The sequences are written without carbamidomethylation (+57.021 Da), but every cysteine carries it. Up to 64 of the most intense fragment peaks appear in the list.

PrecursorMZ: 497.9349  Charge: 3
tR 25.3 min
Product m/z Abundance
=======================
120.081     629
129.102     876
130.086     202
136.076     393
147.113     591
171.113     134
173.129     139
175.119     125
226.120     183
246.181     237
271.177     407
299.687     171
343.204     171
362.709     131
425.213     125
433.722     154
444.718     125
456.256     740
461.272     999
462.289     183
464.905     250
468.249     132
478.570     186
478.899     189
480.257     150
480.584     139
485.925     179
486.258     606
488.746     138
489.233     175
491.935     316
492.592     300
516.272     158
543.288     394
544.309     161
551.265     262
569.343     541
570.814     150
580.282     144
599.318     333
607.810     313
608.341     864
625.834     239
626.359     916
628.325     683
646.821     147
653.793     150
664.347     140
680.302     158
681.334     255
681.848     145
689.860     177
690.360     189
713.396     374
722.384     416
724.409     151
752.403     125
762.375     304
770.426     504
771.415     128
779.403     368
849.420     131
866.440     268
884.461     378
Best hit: IRGEIGSGNFSQVK, 99%
Mods: none | Formula: C64H106N20O21 | Theoretical neutral mass: 1490.7841 Da | Precursor error: -0.9 ppm | Neutral mass: 1490.783 Da | Order not fixed by the main ion series: R2-E4, S11-Q12
Annotated peaks: 147.113 y1; 246.181 y2; 461.272 y4; 608.341 y5; 722.384 y6; 779.403 y7; 866.440 y8; 433.722 y8^2+; 689.860 y13^2+; 456.256 b4; 569.343 b5; 626.359 b6; 713.396 b7; 770.426 b8; 884.461 b9; 516.272 b10^2+; 129.102 y1-H2O; 130.086 y1-NH3; 762.375 y7-NH3; 849.420 y8-NH3; 425.213 y8-NH3^2+; 752.403 b8-H2O; 551.265 b11-NH3^2+; 664.347 b13-H2O^2+; 491.935 precursor-H2O^3+; 171.113 IG internal; 120.081 imm. F; 690.360 y13^2+ isotope

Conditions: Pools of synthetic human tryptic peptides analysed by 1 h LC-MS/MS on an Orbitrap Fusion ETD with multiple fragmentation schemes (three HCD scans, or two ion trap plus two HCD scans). Recorded for this sample: run type: standard. Fragmentation used: HCD. These are synthetic peptides, not a digest.